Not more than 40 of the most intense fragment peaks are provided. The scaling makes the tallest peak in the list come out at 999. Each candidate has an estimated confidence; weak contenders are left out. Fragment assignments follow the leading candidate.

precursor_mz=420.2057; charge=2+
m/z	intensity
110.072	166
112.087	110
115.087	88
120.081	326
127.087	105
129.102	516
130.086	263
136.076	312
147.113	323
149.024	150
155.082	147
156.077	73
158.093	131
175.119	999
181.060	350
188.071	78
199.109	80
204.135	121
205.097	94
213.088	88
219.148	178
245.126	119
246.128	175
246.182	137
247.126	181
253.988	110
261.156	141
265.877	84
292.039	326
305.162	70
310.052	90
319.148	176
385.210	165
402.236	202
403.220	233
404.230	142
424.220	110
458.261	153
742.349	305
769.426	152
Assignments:
147.113	y1 +K
204.135	y2 +G
261.156	y3 +G
424.220	y4 +Y
742.349	y7 +GFN
155.082	b2 +PG
129.102	y1-H2O
130.086	y1-NH3
127.087	a2
120.081	F immonium
136.076	Y immonium
Assignment: PGFNYGGK [very high]
PTMs: none | Elemental formula: C39H54N10O11 | Calculated monoisotopic mass: 838.3974 Da | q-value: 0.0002 | Residues whose order the peaks leave open: F3-N4

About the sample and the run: The peptides come from proteins digested with trypsin. The instrument in this experiment was Q Exactive; ions were fragmented by HCD.